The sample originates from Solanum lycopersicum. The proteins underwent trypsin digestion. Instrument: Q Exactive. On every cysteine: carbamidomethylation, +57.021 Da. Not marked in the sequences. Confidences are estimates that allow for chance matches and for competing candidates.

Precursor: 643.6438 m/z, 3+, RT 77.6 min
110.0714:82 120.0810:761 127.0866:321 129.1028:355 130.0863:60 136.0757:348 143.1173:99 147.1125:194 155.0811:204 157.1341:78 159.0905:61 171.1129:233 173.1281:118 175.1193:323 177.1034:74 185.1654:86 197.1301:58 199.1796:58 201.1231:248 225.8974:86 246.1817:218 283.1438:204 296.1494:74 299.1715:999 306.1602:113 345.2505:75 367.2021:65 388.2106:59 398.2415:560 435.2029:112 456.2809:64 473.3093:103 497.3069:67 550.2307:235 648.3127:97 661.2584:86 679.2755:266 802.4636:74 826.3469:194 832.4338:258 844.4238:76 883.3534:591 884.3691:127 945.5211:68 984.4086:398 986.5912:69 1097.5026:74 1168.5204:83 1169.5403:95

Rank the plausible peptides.
GPEQVHLALTGFEDEMR
Posterior probability: 0.99

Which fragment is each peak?
y1 at 175.1193 | y2 at 306.1602 | y3 at 435.2029 | y4 at 550.2307 | y5 at 679.2755 | y6 at 826.3469 | y7 at 883.3534 | y8 at 984.4086 | y9 at 1097.5026 | y10 at 1168.5204 | b2 at 155.0811 | b6 at 648.3127 | b8 at 832.4338 | b9 at 945.5211 | y5-H2O at 661.2584 | a2 at 127.0866 | imm. H at 110.0714 | imm. F at 120.0810

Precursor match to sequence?
Taking 643.6439 as the calculated m/z, the error equals -0.1 ppm.

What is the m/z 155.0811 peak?
Peak m/z 155.0811 -> b2: the first 2 residues (GP), charge 1+.